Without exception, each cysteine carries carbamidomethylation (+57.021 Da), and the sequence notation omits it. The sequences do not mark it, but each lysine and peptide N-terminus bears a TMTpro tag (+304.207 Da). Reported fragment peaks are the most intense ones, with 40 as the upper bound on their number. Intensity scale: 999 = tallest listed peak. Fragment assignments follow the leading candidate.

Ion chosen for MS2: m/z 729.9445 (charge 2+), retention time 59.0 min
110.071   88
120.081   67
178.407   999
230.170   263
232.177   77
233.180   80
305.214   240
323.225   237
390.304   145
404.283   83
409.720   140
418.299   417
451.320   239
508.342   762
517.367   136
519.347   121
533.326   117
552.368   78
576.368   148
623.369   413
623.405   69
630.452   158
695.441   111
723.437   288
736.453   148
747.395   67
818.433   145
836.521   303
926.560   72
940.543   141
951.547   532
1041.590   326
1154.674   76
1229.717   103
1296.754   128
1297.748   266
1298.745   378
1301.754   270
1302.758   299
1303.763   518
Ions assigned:
120.081 imm. F
305.214 intact tag
390.304 a(1)
418.299 b(1)
451.320 y(1)
533.326 b(2)
552.368 y(2)
926.560 y(6)
1041.590 y(7)
First choice: IDLGFGTK (0.95)
Modifications: only the fixed ones; Molecular formula: C55[13C]14H113N11[15N]4O18; Explained intensity: 18%; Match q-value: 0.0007; Precursor neutral mass: 1457.874 Da; Stretches of unproven order: L3-G6

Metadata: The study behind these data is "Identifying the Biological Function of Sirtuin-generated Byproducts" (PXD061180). The origin of the sample is Homo sapiens. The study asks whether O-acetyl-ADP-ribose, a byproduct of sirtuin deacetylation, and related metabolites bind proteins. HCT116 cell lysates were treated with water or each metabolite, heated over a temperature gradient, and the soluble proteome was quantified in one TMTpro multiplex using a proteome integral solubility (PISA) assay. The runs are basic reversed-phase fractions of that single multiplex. Digestion protease: trypsin. Fragmentation by HCD; spectra measured on Orbitrap Fusion Lumos.